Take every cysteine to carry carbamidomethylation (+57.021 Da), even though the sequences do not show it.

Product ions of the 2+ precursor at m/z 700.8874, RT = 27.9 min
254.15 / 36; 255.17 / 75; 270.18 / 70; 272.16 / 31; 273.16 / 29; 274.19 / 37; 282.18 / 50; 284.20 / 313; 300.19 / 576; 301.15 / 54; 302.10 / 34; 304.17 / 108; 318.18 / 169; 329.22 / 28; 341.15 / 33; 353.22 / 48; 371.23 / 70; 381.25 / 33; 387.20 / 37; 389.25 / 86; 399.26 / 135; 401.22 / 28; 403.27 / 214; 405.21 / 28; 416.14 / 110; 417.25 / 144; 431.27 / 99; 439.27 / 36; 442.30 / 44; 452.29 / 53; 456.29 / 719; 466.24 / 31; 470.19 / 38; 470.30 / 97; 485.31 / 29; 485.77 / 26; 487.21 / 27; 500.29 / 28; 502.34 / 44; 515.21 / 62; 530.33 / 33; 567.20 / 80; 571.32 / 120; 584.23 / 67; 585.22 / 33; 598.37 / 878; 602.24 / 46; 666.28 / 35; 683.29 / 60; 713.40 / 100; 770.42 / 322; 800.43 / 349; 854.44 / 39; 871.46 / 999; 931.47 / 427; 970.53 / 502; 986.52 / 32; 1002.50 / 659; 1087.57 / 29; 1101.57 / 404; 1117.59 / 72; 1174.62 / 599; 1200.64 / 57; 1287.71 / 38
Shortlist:
1. SLVVAMSDPLNVR | 0.90
Formula: C60H105N17O19S
Error: +7.8 ppm
Intensity explained: 41%
Cleavages seen: 8 of 12
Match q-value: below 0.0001
Neutral mass: 1399.760 Da
Fragment ions: int(VVA) 270.18, y2 274.19, b3-H2O 282.18, b3 300.19, b4-H2O 381.25, b4 399.26, int(VVAM) 401.22, a5 442.30, b5-H2O 452.29, y8^2+ 466.24, b5 470.30, y5 598.37, y6 713.40, y7 800.43, y8 931.47, y9 1002.50, y10 1101.57, y11 1200.64

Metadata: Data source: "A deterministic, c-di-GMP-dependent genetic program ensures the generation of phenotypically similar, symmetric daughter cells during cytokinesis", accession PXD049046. Taxonomy: Myxococcus xanthus. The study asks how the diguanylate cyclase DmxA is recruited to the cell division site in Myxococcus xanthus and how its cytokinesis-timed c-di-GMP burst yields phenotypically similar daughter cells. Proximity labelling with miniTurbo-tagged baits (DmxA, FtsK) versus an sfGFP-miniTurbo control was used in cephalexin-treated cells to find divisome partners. Experimental condition: material: cells; treatment: biotin 100 µM and cephalexin 35 µg/ml; time: 4 h; medium: 1% CTT liquid medium; extract: streptavidin enrichment of biotinylated proteins, on-bead tryptic digest. Protease for the digest: trypsin. Peptides were fragmented with HCD and the spectra were recorded on Orbitrap Exploris 480.